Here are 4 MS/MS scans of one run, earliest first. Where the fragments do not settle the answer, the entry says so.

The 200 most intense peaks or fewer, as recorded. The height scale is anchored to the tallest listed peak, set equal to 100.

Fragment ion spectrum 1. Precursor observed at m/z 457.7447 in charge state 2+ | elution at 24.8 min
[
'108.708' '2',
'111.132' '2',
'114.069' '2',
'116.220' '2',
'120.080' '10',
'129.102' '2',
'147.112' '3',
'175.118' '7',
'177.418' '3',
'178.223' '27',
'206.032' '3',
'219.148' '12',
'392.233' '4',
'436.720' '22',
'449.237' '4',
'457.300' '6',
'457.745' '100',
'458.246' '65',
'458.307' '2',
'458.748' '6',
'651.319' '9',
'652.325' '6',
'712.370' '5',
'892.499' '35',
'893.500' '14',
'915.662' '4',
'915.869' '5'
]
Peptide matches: not identified
Observed mass: 913.475 Da

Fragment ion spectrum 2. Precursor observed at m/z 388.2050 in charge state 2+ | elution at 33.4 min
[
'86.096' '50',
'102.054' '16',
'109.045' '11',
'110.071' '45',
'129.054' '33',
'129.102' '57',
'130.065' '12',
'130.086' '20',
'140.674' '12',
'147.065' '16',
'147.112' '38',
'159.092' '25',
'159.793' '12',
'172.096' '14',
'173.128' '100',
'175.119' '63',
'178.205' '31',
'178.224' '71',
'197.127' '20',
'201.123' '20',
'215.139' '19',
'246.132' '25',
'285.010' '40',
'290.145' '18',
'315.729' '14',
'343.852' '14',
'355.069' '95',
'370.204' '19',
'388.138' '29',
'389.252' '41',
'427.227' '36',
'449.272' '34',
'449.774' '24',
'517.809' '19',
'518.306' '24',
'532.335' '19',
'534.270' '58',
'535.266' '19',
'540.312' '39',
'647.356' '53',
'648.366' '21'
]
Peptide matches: unidentified
Observed mass: 774.395 Da

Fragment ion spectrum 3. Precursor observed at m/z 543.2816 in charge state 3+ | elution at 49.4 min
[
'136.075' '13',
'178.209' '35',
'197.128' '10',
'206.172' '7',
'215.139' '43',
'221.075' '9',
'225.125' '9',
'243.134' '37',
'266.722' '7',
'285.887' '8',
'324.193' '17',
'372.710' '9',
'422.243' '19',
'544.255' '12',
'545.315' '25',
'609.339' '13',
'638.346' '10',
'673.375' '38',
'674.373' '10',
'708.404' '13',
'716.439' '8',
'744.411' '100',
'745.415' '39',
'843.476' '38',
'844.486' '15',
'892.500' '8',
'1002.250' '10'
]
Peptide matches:
* VTSHAIVK(+114.04)EVTQSD (about even)
Observed mass: 1626.823 Da
Identified fragments:
| m/z | ion |
|---|---|
| 221.075 | y2 |
| 609.339 | b6 |
| 708.404 | b7 |

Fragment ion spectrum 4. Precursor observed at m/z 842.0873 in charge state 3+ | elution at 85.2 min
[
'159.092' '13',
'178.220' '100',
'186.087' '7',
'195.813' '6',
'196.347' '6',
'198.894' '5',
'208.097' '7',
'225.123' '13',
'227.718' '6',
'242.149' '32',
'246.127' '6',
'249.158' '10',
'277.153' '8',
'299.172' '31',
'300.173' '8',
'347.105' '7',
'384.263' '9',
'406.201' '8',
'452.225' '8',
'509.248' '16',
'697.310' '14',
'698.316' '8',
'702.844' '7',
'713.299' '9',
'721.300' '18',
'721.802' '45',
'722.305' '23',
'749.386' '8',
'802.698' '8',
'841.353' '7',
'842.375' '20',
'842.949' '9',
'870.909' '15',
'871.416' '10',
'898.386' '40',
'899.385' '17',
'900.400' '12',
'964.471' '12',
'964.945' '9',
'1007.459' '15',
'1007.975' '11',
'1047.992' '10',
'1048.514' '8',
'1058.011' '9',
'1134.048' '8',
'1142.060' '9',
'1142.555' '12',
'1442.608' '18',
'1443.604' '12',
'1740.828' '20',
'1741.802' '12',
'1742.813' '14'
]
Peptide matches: no confident match
Observed mass: 2523.240 Da

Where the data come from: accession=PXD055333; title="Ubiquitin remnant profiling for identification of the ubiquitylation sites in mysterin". The origin of the sample is Homo sapiens. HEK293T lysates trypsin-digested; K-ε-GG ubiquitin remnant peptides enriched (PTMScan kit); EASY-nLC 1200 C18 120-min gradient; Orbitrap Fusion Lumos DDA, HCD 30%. Protease used: trypsin. These are HCD spectra acquired on Orbitrap Fusion Lumos.